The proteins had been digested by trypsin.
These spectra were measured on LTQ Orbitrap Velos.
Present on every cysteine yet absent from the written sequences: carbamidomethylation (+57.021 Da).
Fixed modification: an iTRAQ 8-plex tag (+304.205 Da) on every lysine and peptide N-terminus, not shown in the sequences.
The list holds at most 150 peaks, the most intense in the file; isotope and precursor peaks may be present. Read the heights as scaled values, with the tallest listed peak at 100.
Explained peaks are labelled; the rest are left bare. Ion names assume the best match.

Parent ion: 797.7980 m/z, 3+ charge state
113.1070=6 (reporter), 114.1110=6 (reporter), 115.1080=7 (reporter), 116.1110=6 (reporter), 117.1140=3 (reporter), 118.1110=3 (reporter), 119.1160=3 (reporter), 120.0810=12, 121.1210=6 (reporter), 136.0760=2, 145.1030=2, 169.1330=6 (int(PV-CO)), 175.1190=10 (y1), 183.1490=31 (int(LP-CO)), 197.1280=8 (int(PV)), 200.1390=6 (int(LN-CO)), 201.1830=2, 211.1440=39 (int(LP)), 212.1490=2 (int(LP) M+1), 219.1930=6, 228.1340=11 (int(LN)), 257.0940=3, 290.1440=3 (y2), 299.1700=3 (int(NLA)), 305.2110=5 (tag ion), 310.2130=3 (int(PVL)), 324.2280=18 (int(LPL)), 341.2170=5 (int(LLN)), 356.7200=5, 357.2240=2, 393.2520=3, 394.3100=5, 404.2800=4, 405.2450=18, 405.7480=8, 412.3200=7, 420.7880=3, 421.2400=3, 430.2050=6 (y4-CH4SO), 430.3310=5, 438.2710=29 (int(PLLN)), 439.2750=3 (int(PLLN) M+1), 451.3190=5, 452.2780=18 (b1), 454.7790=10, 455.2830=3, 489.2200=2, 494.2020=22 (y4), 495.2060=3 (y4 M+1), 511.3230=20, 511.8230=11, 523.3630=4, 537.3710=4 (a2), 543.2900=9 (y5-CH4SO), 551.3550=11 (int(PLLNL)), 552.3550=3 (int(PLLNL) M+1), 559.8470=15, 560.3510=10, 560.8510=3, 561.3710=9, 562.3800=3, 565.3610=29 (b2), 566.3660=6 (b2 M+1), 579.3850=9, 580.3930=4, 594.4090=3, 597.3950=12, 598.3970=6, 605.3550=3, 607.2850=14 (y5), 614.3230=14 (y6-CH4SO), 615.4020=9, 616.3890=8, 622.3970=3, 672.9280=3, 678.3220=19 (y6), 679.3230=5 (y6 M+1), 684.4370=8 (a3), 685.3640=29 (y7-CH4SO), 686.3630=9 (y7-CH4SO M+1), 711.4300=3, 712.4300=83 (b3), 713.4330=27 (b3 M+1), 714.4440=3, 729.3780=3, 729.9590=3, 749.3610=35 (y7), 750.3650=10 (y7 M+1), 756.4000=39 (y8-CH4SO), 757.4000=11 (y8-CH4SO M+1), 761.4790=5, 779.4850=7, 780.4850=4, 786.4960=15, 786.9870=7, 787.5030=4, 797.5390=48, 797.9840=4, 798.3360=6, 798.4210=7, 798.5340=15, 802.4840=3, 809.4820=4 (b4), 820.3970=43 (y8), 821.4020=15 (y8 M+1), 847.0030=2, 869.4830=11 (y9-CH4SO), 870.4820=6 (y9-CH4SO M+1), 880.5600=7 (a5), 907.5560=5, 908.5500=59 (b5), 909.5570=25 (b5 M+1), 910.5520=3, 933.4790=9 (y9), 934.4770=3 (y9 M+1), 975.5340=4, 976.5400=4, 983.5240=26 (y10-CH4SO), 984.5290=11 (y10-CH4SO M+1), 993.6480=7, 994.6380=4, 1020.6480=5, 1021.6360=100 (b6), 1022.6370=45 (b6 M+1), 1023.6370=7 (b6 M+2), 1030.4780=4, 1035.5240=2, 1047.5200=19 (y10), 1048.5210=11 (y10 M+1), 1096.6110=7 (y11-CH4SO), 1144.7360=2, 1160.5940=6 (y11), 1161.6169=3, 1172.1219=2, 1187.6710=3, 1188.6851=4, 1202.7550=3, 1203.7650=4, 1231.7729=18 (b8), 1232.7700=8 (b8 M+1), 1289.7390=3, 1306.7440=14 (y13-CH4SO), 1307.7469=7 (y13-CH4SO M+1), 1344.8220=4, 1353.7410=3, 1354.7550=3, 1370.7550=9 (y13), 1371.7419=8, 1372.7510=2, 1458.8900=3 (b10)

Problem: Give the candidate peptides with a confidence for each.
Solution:
1. FLFPVLPLLNLAAAIGM[Oxidation]DR (confidence 99%)

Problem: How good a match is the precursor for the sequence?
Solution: The theoretical m/z is 797.7974, which gives an error of +0.8 ppm.